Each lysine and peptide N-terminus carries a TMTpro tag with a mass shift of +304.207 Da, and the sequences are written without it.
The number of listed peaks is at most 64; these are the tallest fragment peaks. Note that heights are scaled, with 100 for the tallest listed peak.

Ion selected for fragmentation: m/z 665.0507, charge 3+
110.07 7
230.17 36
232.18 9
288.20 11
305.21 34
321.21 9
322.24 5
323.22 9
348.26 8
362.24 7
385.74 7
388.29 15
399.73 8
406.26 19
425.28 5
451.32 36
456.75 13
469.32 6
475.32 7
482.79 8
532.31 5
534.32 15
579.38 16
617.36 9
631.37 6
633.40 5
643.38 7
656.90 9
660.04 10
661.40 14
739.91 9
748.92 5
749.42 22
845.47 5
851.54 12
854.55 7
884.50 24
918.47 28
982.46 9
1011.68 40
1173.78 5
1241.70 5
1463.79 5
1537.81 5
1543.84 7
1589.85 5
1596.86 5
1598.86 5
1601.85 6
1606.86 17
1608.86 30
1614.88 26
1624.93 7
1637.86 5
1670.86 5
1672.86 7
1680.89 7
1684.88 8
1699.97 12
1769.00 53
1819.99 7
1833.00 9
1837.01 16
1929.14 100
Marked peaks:
451.32 y1 +K
579.38 y2 +Q
1011.68 y3 +K
656.90 y5^2 +WD
406.26 b1 +T
534.32 b2 +Q
982.46 b5 +M[Oxidation]WD
617.36 b3-64
918.47 b5-64
305.21 whole tag
Proposed peptide: TQM[Oxidation]WDKQK 99%
Elemental formula: C70[13C]21H148N16[15N]6O24S | Theoretical neutral mass: 1992.1284 Da | Mass error: +0.9 ppm | Explained intensity: 24% | Backbone bonds with an ion: 6 of 7 | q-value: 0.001 | From protein: Transmembrane emp24 domain-containing protein 4 (Tmed4, Q8R1V4) | Protein positions: 58-65

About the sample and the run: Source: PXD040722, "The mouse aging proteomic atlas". The sample analysed here came from Mus musculus. Conditions of this sample: strain: C57BL/6J; genotype: wild type; mixed in run: ages 6, 15, 24 and 30 months. For digestion, trypsin was used. For these measurements the instrument was Orbitrap Fusion Lumos.